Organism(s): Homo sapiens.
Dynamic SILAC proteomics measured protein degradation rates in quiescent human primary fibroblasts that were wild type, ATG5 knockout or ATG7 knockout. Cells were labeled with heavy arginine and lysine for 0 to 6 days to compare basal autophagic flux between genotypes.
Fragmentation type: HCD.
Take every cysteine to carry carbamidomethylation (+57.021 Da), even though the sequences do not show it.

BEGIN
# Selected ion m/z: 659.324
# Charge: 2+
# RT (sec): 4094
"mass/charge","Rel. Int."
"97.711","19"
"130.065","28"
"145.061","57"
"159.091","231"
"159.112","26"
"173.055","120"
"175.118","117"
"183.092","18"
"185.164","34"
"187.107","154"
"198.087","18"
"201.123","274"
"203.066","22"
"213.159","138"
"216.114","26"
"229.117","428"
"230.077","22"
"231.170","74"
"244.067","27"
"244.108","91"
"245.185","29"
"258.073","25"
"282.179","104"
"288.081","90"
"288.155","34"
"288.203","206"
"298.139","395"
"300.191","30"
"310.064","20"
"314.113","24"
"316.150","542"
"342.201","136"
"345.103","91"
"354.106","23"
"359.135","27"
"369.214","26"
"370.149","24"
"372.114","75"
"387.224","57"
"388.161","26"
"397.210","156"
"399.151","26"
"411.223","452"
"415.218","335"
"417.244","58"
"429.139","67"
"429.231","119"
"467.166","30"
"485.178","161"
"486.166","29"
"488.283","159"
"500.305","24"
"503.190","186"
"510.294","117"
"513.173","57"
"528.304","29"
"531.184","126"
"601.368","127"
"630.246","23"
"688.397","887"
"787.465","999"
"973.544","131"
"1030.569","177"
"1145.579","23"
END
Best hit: DGDGWVSLAELR
Assignment confidence: confident
Formula: C57H88N16O20
Matched intensity: 55%
From protein: Reticulocalbin-3 (RCN3, Q96D15)
Location: 92-103
Species: Homo sapiens
Measured neutral mass: 1316.633 Da
Order taken from the database: D1-G2
Identified fragments: 175.12 -> y1, 288.20 -> y2, 417.24 -> y3, 488.28 -> y4, 601.37 -> y5, 688.40 -> y6, 787.47 -> y7, 973.54 -> y8, 1030.57 -> y9, 1145.58 -> y10, 173.06 -> b2, 288.08 -> b3, 345.10 -> b4, 531.18 -> b5, 630.25 -> b6, 513.17 -> b5-H2O, 145.06 -> a2, 503.19 -> a5, 159.11 -> internal VS-CO, 187.11 -> internal VS, 201.12 -> internal SL, 216.11 -> internal GW-CO, 230.08 -> internal GDG, 244.11 -> internal GW, 282.18 -> internal VSL-H2O, 300.19 -> internal VSL, 359.14 -> internal DGW, 159.09 -> immonium W